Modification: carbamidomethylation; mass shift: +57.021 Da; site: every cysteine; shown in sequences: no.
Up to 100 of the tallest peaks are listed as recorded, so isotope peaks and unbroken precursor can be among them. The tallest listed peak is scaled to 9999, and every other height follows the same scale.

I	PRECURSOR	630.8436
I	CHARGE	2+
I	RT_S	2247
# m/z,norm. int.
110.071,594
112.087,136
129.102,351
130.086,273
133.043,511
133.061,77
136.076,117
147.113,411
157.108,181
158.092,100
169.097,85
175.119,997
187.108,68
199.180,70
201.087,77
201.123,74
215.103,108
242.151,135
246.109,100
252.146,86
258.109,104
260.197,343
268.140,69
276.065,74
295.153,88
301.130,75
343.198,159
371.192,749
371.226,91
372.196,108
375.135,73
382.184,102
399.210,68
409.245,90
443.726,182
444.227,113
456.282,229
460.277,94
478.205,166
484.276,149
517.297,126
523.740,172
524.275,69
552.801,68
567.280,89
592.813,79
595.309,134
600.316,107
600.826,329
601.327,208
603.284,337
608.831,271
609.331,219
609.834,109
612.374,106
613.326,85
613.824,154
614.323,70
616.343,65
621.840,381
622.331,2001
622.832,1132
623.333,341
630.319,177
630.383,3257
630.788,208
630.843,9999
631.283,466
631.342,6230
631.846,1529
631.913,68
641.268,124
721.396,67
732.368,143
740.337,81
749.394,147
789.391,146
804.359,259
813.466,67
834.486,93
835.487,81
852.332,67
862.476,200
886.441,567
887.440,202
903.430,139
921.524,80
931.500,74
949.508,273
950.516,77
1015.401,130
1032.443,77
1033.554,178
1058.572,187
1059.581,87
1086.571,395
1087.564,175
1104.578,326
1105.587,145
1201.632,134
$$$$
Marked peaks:
y1 +R	175.119
y3 +SH	399.210
y7	813.466
y9 +GY	1033.554
y10 +A	1104.578
y10^2+	552.801
b7	749.394
b8 +I	862.476
b9 +S	949.508
b10 +H	1086.571
y1-H2O	157.108
y1-NH3	158.092
y2-NH3	295.153
y3-NH3	382.184
b3-NH3	268.140
b7-NH3	732.368
b9-H2O	931.500
a7	721.396
a8	834.486
a10	1058.572
p-H2O^2+	621.840
p-NH3^2+	622.331
p^2+	630.843
immonium H	110.071
immonium R-NH3	112.087
immonium Y	136.076
p-NH3^2+ isotope	622.832
p-NH3^2+ 2nd isotope	623.333
p^2+ isotope	631.342
p^2+ 2nd isotope	631.846
a8 isotope	835.487
b9 isotope	950.516
a10 isotope	1059.581
y10 isotope	1105.587
Potential peptides:
* RAGYTTVISHR [confident]
Mods: none; Formula: C54H89N19O16; Monoisotopic mass: 1259.6735 Da; Explained intensity: 65%; Bond coverage: 7 of 10; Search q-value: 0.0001; Protein match: Enolase (eno, A0A857DMN4); Measured neutral mass: 1259.673 Da; Order not shown by the fragments: G3-Y4, T5-V7

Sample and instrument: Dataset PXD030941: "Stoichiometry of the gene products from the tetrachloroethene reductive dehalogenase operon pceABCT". This sample is of Dehalobacter restrictus origin. The sample was digested using trypsin. Instrument: Orbitrap Exploris 480; fragmentation: HCD.